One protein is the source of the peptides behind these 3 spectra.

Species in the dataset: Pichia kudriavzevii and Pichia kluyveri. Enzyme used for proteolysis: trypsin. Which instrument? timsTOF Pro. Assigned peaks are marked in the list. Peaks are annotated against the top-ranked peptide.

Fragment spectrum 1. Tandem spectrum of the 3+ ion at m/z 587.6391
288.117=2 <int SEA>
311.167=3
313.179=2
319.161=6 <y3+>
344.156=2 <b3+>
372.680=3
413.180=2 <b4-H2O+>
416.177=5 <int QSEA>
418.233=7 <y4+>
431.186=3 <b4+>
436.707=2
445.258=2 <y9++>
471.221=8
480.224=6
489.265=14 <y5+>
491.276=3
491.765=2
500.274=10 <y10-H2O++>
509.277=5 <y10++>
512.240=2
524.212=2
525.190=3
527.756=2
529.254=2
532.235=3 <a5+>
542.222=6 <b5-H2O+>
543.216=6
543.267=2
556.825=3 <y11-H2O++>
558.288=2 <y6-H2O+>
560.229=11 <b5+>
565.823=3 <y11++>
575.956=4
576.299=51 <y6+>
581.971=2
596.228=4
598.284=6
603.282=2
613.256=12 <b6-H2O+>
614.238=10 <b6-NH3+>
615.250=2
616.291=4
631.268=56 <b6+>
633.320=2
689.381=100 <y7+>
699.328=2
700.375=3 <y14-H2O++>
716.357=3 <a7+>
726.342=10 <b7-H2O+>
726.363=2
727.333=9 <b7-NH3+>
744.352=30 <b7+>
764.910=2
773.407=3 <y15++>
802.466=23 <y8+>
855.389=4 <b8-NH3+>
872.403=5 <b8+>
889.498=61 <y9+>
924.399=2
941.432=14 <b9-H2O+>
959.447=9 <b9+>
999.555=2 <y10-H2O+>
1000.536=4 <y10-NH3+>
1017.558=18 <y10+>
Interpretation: SQQSEAIQSIISAVGDK
Reliability: 99%
Close rivals: none

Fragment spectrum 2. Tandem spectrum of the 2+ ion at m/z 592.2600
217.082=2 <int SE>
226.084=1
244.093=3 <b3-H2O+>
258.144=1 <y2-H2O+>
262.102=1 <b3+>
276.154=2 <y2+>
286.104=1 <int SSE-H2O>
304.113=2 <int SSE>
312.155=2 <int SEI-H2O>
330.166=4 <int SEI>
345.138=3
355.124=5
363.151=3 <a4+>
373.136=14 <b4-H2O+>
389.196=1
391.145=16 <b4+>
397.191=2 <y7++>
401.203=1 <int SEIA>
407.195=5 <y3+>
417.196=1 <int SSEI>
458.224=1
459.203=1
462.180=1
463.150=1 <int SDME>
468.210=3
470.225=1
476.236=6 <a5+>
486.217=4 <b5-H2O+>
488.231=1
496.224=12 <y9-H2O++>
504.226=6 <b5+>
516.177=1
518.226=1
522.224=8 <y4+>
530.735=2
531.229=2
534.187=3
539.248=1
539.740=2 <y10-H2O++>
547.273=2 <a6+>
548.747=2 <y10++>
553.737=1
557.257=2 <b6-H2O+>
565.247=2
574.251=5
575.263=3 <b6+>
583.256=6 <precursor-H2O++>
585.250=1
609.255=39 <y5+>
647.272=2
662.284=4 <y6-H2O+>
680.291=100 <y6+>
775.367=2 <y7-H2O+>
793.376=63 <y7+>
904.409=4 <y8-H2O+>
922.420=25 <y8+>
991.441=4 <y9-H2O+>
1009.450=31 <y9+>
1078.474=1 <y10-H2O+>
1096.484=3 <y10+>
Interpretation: SSSEIASDMEK
Reliability: 99%
Close rivals: none

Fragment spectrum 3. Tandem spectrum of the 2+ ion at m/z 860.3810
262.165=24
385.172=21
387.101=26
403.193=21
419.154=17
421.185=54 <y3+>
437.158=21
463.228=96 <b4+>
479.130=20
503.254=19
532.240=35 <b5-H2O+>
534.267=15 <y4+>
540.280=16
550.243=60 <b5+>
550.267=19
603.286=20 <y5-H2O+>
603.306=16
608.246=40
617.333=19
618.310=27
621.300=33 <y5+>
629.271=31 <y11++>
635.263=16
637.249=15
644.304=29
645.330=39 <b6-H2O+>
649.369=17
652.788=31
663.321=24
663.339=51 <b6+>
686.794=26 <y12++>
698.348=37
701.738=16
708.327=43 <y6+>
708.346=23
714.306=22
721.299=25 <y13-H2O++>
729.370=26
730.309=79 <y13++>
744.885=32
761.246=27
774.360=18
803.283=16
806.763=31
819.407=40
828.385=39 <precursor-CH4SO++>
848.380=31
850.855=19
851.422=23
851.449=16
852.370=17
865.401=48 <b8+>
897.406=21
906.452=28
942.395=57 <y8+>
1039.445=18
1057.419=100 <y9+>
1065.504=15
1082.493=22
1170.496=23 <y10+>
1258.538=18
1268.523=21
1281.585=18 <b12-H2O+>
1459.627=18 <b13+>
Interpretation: FISDSIDSM[Oxidation]SSLC[Carbamidomethyl]NK
Reliability: 99%
Close rivals: none

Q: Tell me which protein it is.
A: Family 17 glucosidase (DAPK24_011170, A0AAV5R0K2, Pichia kluyveri).

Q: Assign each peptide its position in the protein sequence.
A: SSSEIASDMEK (176-186), FISDSIDSMSSLCNK (329-343), SQQSEAIQSIISAVGDK (368-384).

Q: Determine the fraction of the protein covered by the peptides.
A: They cover 43 of 410 residues (10%).